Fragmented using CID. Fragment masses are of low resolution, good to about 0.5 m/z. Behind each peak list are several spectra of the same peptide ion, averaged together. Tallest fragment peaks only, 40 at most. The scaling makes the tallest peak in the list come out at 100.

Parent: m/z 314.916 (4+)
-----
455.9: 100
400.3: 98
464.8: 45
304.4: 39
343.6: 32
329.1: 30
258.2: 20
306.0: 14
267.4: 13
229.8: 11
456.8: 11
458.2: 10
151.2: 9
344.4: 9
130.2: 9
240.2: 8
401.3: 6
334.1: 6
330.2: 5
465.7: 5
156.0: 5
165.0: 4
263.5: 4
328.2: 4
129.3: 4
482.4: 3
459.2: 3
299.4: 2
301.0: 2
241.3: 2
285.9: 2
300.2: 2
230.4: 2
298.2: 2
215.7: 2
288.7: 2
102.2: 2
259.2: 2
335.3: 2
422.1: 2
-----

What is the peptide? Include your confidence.
RTAEIC(cam)EHLK
Assignment confidence: 0.99
Lower-ranked matches: n/a

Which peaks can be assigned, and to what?
y5 2+ 343.6
y6 2+ 400.3
y6 3+ 267.4
y7 2+ 464.8
b2 258.2
b3 329.1
b4 458.2
b2-H2O 240.2
b4 2+ or y5 3+ 229.8
b4 M+1 459.2

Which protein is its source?
Glycerol kinase (glpK, P0A6F3), residues 108 to 117.

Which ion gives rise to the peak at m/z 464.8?
The peak at m/z 464.8 comes from y7 2+, that is, the last 7 residues (EICEHLK), charge 2+.